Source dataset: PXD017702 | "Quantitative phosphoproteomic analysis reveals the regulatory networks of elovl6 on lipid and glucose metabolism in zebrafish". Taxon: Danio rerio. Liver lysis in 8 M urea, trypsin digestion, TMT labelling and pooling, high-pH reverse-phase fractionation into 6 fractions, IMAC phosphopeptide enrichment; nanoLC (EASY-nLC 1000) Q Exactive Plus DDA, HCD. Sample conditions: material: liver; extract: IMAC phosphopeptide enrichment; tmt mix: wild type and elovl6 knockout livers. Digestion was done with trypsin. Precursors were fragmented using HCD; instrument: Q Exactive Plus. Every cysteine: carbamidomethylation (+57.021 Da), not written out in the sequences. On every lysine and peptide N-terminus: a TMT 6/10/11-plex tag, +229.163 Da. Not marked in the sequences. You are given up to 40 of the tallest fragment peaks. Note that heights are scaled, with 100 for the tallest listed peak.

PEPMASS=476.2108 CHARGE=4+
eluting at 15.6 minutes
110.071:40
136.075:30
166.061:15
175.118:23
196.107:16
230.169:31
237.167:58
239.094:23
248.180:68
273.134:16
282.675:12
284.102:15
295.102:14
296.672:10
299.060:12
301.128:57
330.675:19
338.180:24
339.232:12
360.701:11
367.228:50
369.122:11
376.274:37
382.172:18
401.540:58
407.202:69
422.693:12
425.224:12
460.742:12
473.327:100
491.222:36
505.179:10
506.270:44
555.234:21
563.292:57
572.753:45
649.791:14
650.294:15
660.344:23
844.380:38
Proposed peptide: YHGHSMSDPGVS[Phospho]YR
Posterior probability: 0.90
Formula: C76[13C]4H118N22[15N]O27PS; Share of listed intensity explained: 39%; Cleavages seen: 5 of 13; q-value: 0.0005; Residues whose order the peaks leave open: Y1-D8, P9-G10
Fragment matches: 110.071: Imm-H, 136.075: Imm-Y, 175.118: y1, 230.169: tag ion, 330.675: y6-H3PO4(2+), 338.180: y2, 382.172: b8(3+), 407.202: y3-H3PO4, 505.179: y3, 506.270: y4-H3PO4, 563.292: y5-H3PO4, 572.753: b8(2+), 649.791: b10(2+), 650.294: b10(2+) 13C, 660.344: y6-H3PO4